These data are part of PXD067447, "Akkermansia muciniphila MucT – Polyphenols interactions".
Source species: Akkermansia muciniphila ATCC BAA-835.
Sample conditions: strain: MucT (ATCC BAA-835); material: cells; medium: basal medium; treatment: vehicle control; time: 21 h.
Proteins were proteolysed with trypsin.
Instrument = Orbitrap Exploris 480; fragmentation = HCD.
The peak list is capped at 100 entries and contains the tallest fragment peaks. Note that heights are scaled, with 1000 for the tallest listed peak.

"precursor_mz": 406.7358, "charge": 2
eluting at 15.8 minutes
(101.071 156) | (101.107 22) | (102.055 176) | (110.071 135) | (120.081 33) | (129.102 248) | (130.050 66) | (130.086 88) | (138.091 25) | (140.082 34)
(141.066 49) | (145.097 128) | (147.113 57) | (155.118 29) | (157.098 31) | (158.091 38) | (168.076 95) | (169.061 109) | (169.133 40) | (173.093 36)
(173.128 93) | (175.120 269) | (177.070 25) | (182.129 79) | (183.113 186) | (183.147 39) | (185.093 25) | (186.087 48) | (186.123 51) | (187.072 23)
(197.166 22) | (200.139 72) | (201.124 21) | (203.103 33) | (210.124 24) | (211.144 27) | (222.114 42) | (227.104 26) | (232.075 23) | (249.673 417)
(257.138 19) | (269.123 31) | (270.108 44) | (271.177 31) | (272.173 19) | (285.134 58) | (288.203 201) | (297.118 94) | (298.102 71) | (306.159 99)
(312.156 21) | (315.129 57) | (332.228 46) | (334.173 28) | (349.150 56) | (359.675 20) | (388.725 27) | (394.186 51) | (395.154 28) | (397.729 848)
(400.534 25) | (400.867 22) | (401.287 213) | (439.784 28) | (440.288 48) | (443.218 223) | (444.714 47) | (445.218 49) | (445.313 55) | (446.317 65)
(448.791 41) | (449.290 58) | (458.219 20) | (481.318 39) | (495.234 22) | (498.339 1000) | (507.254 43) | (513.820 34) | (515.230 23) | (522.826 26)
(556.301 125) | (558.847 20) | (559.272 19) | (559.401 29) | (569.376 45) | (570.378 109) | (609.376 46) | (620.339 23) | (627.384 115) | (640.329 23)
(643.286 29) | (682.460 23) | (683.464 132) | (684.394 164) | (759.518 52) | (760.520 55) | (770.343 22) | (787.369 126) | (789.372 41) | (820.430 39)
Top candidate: QGEPLLR
Posterior probability: 99%
Modifications: none
Matched intensity: 51%
Backbone bonds with an ion: 5 of 6
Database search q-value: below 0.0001
Species: Akkermansia muciniphila
Residues the ladder does not order: Q1-G2
Explained peaks:
- y1, 175.120
- y2, 288.203
- y3, 401.287
- y4, 498.339
- y4^2, 249.673
- y5, 627.384
- b2, 186.087
- b3, 315.129
- y2-17, 271.177
- y4-17, 481.318
- y5-18, 609.376
- b2-18, 168.076
- b2-17, 169.061
- b3-18, 297.118
- b3-17, 298.102
- b4-17, 395.154
- b5-18, 507.254
- b6-18, 620.339
- a1, 101.071
- a2, 158.091
- precursor-18^2, 397.729
- int GE, 187.072
- int PL, 211.144
- int EP, 227.104
- imm E, 102.055